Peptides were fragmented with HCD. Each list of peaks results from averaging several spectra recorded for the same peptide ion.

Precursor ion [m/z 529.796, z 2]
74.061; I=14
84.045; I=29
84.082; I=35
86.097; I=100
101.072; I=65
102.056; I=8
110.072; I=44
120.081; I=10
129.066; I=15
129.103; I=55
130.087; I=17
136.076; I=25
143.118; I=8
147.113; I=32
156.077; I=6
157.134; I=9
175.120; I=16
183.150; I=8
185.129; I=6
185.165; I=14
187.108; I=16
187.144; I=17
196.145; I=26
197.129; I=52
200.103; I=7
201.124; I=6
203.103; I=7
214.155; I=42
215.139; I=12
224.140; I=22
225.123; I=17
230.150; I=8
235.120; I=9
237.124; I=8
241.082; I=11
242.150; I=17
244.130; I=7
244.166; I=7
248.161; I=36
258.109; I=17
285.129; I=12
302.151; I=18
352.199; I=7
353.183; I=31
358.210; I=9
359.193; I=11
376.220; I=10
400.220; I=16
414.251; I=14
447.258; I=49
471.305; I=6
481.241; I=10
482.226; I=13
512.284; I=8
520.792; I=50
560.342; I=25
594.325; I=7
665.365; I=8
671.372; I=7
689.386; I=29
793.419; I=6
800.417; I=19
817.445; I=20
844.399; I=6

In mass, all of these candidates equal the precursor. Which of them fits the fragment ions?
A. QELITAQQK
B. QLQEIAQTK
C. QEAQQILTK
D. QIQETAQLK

Chosen: B (QLQEIAQTK).

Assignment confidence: 0.99
Interpreted peaks:
imm(T)	74.061
imm(E-H2O)	84.045
imm(K-NH3)	84.082
imm(L/I)	86.097
a1	101.072
imm(E)	102.056
y1-H2O	129.103
y1-NH3	130.087
y1	147.113
int(IA-CO)	157.134
int(IA)	185.129
int(AQ)	200.103
a2	214.155
b2-NH3	225.123
y2-H2O	230.150
b2	242.150
y2	248.161
int(QE)	258.109
b3-H2O	352.199
b3-NH3	353.183
y3-H2O	358.210
y3-NH3	359.193
y3	376.220
y7-H2O++	400.220
y4	447.258
b4-H2O	481.241
b4-NH3	482.226
prec-H2O++	520.792
y5	560.342
b5-H2O	594.325
b6-H2O	665.365
y6-H2O	671.372
y6	689.386
b7-H2O	793.419
y7-NH3	800.417
y7	817.445